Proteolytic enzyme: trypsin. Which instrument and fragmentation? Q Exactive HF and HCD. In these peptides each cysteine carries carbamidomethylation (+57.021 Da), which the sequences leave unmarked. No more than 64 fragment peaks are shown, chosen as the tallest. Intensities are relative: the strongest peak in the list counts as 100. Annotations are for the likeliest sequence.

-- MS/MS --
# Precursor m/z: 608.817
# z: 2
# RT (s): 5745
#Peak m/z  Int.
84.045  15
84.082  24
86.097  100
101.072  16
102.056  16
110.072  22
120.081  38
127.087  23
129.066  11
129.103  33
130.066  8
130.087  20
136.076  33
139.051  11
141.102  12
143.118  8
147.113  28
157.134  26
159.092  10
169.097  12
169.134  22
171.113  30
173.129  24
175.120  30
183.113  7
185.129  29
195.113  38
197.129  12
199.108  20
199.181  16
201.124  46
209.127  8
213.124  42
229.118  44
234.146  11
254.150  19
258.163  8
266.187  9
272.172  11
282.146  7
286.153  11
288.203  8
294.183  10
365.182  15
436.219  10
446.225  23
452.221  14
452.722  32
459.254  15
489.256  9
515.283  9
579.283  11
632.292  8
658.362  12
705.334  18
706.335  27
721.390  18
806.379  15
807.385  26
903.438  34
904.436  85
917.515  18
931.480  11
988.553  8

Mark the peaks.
{"y1": 147.113, "y2": 234.146, "y4": 446.225, "y6": 632.292, "y9": 931.480, "b2": 286.153, "y1-H2O": 129.103, "y1-NH3": 130.087, "a2": 258.163, "Imm-E-H2O": 84.045, "Imm-K-NH3": 84.082, "Imm-L/I": 86.097, "Imm-E": 102.056, "Imm-W": 159.092}

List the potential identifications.
1. VWSLVGEPDSK (0.98)

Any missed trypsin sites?
Count: 0.

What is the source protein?
Probable cytosolic iron-sulfur protein assembly protein CIAO1 homolog (Y18D10A.9, Q9XW12, Caenorhabditis elegans), residues 43 to 53.

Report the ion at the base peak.
The identity of the m/z 86.097 peak is Imm-L/I: the immonium ion of leucine or isoleucine.